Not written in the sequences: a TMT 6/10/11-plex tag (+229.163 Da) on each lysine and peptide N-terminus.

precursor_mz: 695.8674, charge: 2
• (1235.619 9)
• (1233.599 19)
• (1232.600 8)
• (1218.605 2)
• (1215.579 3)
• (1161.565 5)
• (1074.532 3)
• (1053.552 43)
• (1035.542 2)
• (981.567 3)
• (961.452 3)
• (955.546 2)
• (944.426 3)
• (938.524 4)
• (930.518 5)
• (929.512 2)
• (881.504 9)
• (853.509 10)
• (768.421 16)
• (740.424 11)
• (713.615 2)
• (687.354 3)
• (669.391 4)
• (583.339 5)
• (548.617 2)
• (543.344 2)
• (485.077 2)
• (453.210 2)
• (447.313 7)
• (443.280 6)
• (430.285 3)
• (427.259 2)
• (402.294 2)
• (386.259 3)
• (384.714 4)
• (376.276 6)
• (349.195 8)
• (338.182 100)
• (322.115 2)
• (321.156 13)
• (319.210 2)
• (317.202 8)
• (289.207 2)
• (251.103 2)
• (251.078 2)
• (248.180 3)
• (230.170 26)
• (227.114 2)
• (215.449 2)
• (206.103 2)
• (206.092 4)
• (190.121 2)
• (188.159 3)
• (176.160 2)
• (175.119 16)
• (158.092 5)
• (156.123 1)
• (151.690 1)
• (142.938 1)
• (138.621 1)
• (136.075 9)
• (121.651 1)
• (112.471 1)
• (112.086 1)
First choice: SIH(ox)NAIGDYR (confidence 90%)
PTMs: oxidation on H3
Elemental formula: C57[13C]4H96N17[15N]O19
Calculated monoisotopic mass: 1389.7204 Da
Precursor error: -0.1 ppm
Share of listed intensity explained: 69%
Bond coverage: 8 of 9
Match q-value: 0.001
Precursor neutral mass: 1389.720 Da
Stretches of unproven order: N4-A5
What each peak is:
ion	m/z
imm(R-NH3)	112.086
imm(Y)	136.075
y1-NH3	158.092
y1	175.119
cleaved tag	230.170
a1	289.207
b1	317.202
y2-NH3	321.156
y2	338.182
b5++	384.714
a2	402.294
b2	430.285
y3	453.210
b3	583.339
precursor-NH3++	687.354
a5	740.424
b5	768.421
a6	853.509
b6	881.504
b7	938.524
y8-NH3	944.426
y8	961.452
b8-H2O	1035.542
b8	1053.552
y9	1074.532

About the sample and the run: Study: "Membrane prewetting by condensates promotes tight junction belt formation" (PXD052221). The biological source of the sample is Canis lupus familiaris. Sample details: strain: MDCK-II. Enzymatic digestion was performed using trypsin. What were the spectra measured on? Orbitrap Fusion Lumos.